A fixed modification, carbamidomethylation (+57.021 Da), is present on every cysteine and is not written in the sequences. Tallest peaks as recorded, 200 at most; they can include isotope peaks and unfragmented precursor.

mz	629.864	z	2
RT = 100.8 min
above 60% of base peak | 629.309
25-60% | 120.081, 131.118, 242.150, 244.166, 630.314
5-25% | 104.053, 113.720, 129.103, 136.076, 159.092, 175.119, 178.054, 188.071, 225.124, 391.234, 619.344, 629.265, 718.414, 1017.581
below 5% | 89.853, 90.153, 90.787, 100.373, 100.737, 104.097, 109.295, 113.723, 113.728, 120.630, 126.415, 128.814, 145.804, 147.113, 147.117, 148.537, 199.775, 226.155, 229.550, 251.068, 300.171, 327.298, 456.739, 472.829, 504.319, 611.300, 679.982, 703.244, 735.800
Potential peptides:
1. LQLWVDIFPK: confident
Molecular formula: C63H95N13O14
Share of listed intensity explained: 39%
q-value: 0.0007
Observed mass: 1257.713 Da
Residues whose order the peaks leave open: L1-Q2, L3-W4
Ion assignments: 120.081 is F immonium, 129.103 is y1-H2O, 147.113 is y1, 159.092 is W immonium, 225.124 is b2-NH3, 226.155 is y2-H2O, 242.150 is b2, 244.166 is y2, 300.171 is int(LW), 391.234 is y3, 504.319 is y4, 619.344 is y5, 718.414 is y6, 1017.581 is y8

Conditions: Digested with trypsin. The measurements were made on Q Exactive.